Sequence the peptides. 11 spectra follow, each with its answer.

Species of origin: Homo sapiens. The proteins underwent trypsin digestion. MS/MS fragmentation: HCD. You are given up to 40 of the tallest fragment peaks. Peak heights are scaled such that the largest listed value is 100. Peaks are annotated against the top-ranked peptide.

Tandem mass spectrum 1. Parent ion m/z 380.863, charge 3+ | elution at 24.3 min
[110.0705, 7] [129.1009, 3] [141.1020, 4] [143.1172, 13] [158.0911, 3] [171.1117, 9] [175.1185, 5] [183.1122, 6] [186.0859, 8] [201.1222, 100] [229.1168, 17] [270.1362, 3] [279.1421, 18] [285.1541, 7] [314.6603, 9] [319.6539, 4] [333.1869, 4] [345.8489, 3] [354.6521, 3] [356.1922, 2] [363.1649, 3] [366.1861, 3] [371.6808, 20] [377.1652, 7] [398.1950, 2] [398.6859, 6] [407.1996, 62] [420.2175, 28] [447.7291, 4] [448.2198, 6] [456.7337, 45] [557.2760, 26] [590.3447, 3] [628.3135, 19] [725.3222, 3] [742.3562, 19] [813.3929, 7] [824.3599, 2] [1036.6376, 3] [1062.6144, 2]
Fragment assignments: 175.1185 y1 | 333.1869 y3 | 420.2175 y4 | 557.2760 y5 | 279.1421 y5 2+ | 628.3135 y6 | 314.6603 y6 2+ | 742.3562 y7 | 371.6808 y7 2+ | 813.3929 y8 | 407.1996 y8 2+ | 456.7337 y9 2+ | 229.1168 b2 | 448.2198 b9 2+ | 158.0911 y1-NH3 | 270.1362 y5-H2O 2+ | 725.3222 y7-NH3 | 363.1649 y7-NH3 2+ | 398.1950 y8-H2O 2+ | 398.6859 y8-NH3 2+ | 447.7291 y9-H2O 2+ | 201.1222 a2 | 143.1172 int(VA-CO) | 171.1117 int(VA) | 186.0859 int(AN) | 285.1541 int(VAN) | 356.1922 int(VANA) | 110.0705 H immonium
Interpretation: N(+0.98)LVANAHSSAR (confident)

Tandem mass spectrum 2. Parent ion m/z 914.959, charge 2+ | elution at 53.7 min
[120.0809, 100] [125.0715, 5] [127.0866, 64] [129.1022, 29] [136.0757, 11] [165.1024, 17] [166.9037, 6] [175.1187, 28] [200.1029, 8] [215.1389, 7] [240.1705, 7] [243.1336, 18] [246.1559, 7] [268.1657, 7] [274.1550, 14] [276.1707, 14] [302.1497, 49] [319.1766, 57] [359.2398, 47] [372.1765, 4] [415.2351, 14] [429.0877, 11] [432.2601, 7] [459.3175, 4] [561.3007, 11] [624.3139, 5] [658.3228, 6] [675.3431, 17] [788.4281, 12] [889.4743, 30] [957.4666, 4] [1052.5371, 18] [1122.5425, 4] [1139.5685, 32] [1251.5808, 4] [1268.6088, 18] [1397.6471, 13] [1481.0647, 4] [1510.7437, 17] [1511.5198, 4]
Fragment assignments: 175.1187 y1 | 246.1559 y2 | 359.2398 y3 | 675.3431 y6 | 788.4281 y7 | 889.4743 y8 | 1052.5371 y9 | 1139.5685 y10 | 1397.6471 y12 | 1510.7437 y13 | 319.1766 b2 | 432.2601 b3 | 561.3007 b4 | 1268.6088 b10 | 1122.5425 y10-NH3 | 302.1497 b2-NH3 | 415.2351 b3-NH3 | 1251.5808 b10-NH3 | 215.1389 int(TL) | 243.1336 int(LE) | 372.1765 int(LEE) | 120.0809 F immonium | 136.0757 Y immonium
Interpretation: (+43.01)-FKLEESYTLNSDLAR (confident)

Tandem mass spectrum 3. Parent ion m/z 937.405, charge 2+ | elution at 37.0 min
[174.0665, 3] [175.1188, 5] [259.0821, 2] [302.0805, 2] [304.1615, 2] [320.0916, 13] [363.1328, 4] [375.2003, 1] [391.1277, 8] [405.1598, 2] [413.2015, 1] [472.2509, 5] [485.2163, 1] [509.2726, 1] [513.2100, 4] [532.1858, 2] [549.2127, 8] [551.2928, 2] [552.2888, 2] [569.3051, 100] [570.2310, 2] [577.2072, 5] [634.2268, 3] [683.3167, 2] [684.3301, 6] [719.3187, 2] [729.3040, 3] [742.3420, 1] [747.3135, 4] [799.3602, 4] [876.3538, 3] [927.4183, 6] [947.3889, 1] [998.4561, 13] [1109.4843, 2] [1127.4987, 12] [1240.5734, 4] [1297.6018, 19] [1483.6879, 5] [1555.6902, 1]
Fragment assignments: 175.1188 y1 | 304.1615 y2 | 375.2003 y3 | 472.2509 y4 | 569.3051 y5 | 684.3301 y6 | 799.3602 y7 | 927.4183 y8 | 998.4561 y9 | 1127.4987 y10 | 1240.5734 y11 | 1297.6018 y12 | 1483.6879 y13 | 742.3420 y13 2+ | 320.0916 b3 | 391.1277 b4 | 577.2072 b5 | 634.2268 b6 | 747.3135 b7 | 876.3538 b8 | 947.3889 b9 | 551.2928 y5-H2O | 1109.4843 y10-H2O | 302.0805 b3-H2O | 513.2100 b5-CH4SO | 570.2310 b6-CH4SO | 683.3167 b7-CH4SO | 729.3040 b7-H2O | 363.1328 a4 | 549.2127 a5 | 719.3187 a7 | 405.1598 int(M(+15.99)AW)
Interpretation: GDM(+15.99)AWGLEAQDDPPAER (confident)

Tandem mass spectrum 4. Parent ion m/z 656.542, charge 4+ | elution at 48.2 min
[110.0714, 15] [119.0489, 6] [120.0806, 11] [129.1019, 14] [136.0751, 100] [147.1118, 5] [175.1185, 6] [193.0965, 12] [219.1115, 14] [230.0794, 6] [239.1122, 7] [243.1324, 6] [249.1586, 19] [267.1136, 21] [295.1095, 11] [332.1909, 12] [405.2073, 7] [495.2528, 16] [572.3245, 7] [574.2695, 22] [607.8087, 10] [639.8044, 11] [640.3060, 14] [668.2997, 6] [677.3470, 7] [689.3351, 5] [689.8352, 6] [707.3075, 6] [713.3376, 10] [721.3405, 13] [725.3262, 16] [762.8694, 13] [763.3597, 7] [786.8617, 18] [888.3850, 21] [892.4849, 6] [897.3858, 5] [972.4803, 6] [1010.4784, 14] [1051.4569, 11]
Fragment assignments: 147.1118 y1 | 332.1909 y3 | 495.2528 y4 | 639.8044 y11 2+ | 721.3405 y12 2+ | 786.8617 y13 2+ | 668.2997 b7 | 725.3262 b8 | 888.3850 b9 | 1051.4569 b10 | 129.1019 y1-H2O | 574.2695 y10-H2O 2+ | 607.8087 y11-CH4SO 2+ | 707.3075 b8-H2O | 640.3060 a7 | 239.1122 int(HT) | 243.1324 int(IE) | 267.1136 int(YM-CO) | 295.1095 int(YM) | 110.0714 H immonium | 136.0751 Y immonium
Interpretation: GDHTTGVGYYMYIEASHM(+15.99)VYGQK (fairly confident)

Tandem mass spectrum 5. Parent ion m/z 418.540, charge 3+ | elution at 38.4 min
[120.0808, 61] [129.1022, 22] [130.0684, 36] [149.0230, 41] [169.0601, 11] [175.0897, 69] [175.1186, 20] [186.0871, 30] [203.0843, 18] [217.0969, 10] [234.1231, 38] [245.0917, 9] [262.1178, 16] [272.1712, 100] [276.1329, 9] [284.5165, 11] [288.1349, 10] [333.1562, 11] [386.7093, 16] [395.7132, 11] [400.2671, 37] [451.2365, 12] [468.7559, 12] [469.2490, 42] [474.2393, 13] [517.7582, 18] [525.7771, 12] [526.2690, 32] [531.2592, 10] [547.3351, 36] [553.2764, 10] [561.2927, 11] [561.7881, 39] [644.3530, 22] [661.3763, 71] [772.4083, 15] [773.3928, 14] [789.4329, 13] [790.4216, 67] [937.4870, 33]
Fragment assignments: 175.1186 y1 | 272.1712 y2 | 400.2671 y3 | 547.3351 y4 | 661.3763 y5 | 790.4216 y6 | 395.7132 y6 2+ | 937.4870 y7 | 469.2490 y7 2+ | 526.2690 y8 2+ | 561.7881 y9 2+ | 203.0843 b2 | 644.3530 y5-NH3 | 773.3928 y6-NH3 | 517.7582 y8-NH3 2+ | 553.2764 y9-NH3 2+ | 175.0897 a2 | 186.0871 int(AN) | 234.1231 int(NF-CO) | 262.1178 int(NF) | 333.1562 int(ANF) | 120.0808 F immonium
Interpretation: MANFQ(+0.98)NFKPR (confident)

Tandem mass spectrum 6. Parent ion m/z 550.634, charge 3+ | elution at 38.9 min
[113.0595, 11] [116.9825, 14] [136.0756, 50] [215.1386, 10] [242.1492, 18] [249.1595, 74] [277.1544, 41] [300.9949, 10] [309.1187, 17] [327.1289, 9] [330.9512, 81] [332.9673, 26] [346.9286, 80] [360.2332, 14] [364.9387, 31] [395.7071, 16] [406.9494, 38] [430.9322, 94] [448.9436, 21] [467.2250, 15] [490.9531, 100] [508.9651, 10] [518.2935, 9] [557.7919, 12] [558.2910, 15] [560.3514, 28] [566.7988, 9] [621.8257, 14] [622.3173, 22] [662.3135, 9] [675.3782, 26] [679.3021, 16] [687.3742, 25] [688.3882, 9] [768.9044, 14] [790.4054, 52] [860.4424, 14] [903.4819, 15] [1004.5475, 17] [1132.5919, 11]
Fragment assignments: 360.2332 y3 | 560.3514 y5 | 675.3782 y6 | 790.4054 y7 | 395.7071 y7 2+ | 903.4819 y8 | 1004.5475 y9 | 1132.5919 y10 | 566.7988 y10 2+ | 687.3742 y12 2+ | 768.9044 y13 2+ | 277.1544 b2 | 518.2935 b4 | 557.7919 y10-H2O 2+ | 558.2910 y10-NH3 2+ | 621.8257 y11-H2O 2+ | 622.3173 y11-NH3 2+ | 249.1595 a2 | 215.1386 int(TL) | 242.1492 int(LQ) | 136.0756 Y immonium
Interpretation: LYLQQTLN(+0.98)DTVGRK (confident)

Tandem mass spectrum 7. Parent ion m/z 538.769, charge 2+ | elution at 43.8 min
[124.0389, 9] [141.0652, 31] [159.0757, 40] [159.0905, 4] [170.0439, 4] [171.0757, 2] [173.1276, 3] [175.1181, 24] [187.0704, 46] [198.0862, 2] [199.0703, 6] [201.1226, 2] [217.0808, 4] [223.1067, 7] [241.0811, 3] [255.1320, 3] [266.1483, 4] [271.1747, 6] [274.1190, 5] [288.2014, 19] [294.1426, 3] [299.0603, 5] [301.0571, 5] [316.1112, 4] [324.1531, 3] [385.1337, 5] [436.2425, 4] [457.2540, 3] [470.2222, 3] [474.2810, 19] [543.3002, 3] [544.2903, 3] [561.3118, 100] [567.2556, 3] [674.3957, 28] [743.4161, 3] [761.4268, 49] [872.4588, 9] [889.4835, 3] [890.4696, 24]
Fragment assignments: 175.1181 y1 | 288.2014 y2 | 474.2810 y3 | 561.3118 y4 | 674.3957 y5 | 761.4268 y6 | 890.4696 y7 | 187.0704 b2 | 316.1112 b3 | 271.1747 y2-NH3 | 457.2540 y3-NH3 | 543.3002 y4-H2O | 544.2903 y4-NH3 | 743.4161 y6-H2O | 872.4588 y7-H2O | 385.1337 b4-H2O | 159.0757 a2 | 173.1276 int(SI-CO) | 199.0703 int(Q(+0.98)S-H2O) | 201.1226 int(SI) | 217.0808 int(Q(+0.98)S) | 274.1190 int(SW) | 159.0905 W immonium
Interpretation: GEQ(+0.98)SISWLR (confident)

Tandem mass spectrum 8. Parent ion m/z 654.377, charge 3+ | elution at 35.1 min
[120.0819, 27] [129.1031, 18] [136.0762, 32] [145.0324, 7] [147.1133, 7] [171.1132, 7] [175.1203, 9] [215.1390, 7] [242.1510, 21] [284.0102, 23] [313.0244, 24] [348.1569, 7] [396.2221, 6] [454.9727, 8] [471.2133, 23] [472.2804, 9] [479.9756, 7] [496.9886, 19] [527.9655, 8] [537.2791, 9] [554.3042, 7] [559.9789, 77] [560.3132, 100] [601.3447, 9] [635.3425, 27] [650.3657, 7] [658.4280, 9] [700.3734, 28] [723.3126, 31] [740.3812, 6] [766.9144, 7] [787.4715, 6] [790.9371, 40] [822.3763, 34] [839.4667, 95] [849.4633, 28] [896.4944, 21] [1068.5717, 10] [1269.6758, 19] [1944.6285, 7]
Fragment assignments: 147.1133 y1 | 658.4280 y6 | 787.4715 y7 | 1269.6758 y11 | 635.3425 y11 2+ | 790.9371 y14 2+ | 839.4667 y15 2+ | 559.9789 y15 3+ | 171.1132 b2 | 129.1031 y1-H2O | 560.3132 y15 3+ M+1
Interpretation: LGLPPLTPEQQEALQKAK (fairly confident)

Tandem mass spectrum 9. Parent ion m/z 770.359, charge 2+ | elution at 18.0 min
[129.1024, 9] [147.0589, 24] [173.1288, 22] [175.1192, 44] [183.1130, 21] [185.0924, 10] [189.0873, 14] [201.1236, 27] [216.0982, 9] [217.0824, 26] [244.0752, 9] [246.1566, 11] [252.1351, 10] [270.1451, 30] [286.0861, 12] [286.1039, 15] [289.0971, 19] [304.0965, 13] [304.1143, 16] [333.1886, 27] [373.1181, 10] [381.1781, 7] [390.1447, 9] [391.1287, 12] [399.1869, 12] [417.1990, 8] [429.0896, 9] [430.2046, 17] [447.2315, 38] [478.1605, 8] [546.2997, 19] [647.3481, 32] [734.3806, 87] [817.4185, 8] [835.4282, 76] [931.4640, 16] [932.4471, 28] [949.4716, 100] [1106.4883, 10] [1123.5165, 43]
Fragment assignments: 175.1192 y1 | 246.1566 y2 | 333.1886 y3 | 447.2315 y4 | 546.2997 y5 | 647.3481 y6 | 734.3806 y7 | 835.4282 y8 | 949.4716 y9 | 430.2046 y4-NH3 | 817.4185 y8-H2O | 931.4640 y9-H2O | 932.4471 y9-NH3 | 129.1024 a1 | 173.1288 int(TV-CO) | 183.1130 int(TV-H2O) | 189.0873 int(TS) | 201.1236 int(TV) | 216.0982 int(NT) | 217.0824 int(SE) | 286.1039 int(SSE-H2O) | 304.1143 int(SSE)
Interpretation: (+43.01)-LSSEMNTSTVNSAR (confident)

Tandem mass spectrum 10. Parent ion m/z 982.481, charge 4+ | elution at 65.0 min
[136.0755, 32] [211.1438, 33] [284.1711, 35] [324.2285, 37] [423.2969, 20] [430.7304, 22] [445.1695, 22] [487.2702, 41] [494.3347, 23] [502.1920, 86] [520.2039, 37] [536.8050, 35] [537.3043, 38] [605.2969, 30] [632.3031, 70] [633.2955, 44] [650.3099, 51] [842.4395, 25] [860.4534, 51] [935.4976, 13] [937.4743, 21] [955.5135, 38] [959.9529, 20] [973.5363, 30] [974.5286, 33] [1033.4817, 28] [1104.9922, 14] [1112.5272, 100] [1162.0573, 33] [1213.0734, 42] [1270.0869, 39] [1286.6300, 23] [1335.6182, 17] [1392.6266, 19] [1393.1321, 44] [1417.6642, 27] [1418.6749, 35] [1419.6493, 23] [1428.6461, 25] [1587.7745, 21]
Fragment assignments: 284.1711 y2 | 1286.6300 y11 | 1417.6642 y12 | 1587.7745 y14 | 959.9529 y17 2+ | 1033.4817 y18 2+ | 1112.5272 y20 2+ | 1162.0573 y21 2+ | 1270.0869 y23 2+ | 1335.6182 y24 2+ | 1392.6266 y25 2+ | 650.3099 b6 | 860.4534 b8 | 973.5363 b9 | 1419.6493 y26-NH3 2+ | 520.2039 b5-NH3 | 632.3031 b6-H2O | 633.2955 b6-NH3 | 842.4395 b8-H2O | 955.5135 b9-H2O | 211.1438 int(IP) | 324.2285 int(IPI) | 423.2969 int(PIIV) | 494.3347 int(PIIVA) | 136.0755 Y immonium | 1393.1321 y25 2+ M+1 | 1418.6749 y12 M+1
Interpretation: QTYSGIPIIVANMDTVGTFEMAAVMSQHSMFTAIHK (fairly confident)

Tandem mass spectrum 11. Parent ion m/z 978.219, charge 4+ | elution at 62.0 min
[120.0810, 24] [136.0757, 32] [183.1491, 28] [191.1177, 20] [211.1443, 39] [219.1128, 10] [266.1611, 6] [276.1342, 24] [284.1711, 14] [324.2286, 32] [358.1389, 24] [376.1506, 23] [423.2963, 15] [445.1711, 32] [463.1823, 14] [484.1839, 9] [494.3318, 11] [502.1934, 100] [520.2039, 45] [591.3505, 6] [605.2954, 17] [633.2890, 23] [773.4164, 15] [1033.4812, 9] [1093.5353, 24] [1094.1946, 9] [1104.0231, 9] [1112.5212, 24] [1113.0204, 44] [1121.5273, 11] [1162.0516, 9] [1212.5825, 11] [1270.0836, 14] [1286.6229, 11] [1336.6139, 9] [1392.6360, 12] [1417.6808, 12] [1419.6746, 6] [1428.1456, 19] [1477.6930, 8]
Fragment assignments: 284.1711 y2 | 1286.6229 y11 | 1417.6808 y12 | 1033.4812 y18 2+ | 1112.5212 y20 2+ | 1162.0516 y21 2+ | 1212.5825 y22 2+ | 1270.0836 y23 2+ | 1392.6360 y25 2+ | 1428.1456 y26 2+ | 1477.6930 y27 2+ | 376.1506 b3 | 463.1823 b4 | 520.2039 b5 | 633.2890 b6 | 266.1611 y2-H2O | 1104.0231 y20-NH3 2+ | 358.1389 b3-H2O | 445.1711 b4-H2O | 502.1934 b5-H2O | 605.2954 a6 | 183.1491 int(IP-CO) | 211.1443 int(IP) | 324.2286 int(IPI) | 423.2963 int(PIIV) | 494.3318 int(PIIVA) | 120.0810 F immonium | 136.0757 Y immonium | 1113.0204 y20 2+ M+1
Interpretation: (-17.03)-QTYSGIPIIVANMDTVGTFEMAAVMSQHSMFTAIHK (fairly confident)